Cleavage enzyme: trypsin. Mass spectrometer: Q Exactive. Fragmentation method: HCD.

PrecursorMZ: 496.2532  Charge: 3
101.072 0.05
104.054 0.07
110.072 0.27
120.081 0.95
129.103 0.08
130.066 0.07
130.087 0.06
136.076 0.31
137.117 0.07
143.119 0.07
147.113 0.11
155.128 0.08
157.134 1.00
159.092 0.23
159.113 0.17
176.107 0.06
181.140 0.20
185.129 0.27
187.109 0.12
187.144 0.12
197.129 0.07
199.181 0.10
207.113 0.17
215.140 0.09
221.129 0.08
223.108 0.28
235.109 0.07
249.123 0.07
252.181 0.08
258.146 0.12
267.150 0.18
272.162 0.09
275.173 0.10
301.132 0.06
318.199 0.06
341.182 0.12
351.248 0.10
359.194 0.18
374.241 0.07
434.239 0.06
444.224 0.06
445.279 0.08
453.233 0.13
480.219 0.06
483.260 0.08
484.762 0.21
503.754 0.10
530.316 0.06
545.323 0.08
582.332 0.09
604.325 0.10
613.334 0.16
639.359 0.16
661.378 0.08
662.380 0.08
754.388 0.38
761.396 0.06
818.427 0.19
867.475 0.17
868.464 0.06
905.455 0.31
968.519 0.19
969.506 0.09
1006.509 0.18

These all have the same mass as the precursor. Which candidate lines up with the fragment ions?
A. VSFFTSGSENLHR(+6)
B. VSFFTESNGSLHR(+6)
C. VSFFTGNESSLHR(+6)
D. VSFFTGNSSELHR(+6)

Option A. Count of matched b and y ions: 10 for A, 7 for B, 7 for C and 7 for D.

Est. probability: 0.99
Peak labels: immonium H 110.072, immonium F 120.081, a2 159.113, y1 181.140, b2 187.109, y2 318.199, y8-H2O^2 444.224, y8^2 453.233, y9^2 503.754, y4 545.323, y6 761.396, y7 818.427, y8 905.455, y9 1006.509